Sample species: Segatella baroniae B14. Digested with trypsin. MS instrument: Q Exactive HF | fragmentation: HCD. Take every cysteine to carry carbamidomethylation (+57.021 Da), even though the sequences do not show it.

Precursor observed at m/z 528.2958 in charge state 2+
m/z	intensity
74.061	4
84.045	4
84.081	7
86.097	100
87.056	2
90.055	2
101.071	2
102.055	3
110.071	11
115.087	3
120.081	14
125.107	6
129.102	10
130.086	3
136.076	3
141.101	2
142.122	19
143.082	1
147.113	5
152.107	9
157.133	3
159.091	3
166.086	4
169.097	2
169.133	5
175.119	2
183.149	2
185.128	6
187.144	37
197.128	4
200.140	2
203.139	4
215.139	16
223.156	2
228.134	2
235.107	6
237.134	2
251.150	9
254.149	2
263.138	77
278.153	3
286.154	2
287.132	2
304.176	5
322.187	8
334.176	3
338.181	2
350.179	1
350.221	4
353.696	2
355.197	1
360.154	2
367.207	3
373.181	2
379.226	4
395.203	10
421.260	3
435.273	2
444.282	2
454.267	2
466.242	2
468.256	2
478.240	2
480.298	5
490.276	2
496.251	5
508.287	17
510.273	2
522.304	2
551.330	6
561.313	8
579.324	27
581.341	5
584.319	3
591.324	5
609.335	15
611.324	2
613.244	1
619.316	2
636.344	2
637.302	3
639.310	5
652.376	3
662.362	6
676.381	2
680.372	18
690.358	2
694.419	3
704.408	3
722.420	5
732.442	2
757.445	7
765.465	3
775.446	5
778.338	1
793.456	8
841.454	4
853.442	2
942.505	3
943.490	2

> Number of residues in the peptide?
10 amino acid residues.

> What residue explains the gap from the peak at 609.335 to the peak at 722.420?
The difference is 113.085, which corresponds to leucine or isoleucine (L/I), residue mass 113.084.

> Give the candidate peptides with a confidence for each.
LTGTVHLAPF (confident)

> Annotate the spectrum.
74.061	immonium T
86.097	immonium L/I
110.071	immonium H
120.081	immonium F
141.101	internal AP-CO
157.133	internal LA-CO
166.086	y1
169.097	internal AP
185.128	internal LA
187.144	a2
197.128	b2-H2O
215.139	b2
223.156	internal HL-CO
237.134	internal VH
251.150	internal HL
254.149	b3-H2O
263.138	y2
322.187	internal HLA
334.176	y3
338.181	internal TVH
350.221	internal VHL
355.197	b4-H2O
395.203	internal GTVH
454.267	b5-H2O
581.341	a6
584.319	y5
591.324	b6-H2O
609.335	b6
704.408	b7-H2O
722.420	b7
765.465	a8
775.446	b8-H2O
793.456	b8
841.454	y8
942.505	y9

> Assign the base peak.
m/z 86.097 is identified as immonium L/I, representing the immonium ion of leucine or isoleucine.

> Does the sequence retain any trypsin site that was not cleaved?
None present.

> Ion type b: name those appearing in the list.
b2, b6, b7 and b8.

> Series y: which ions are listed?
y1, y2, y3, y5, y8 and y9.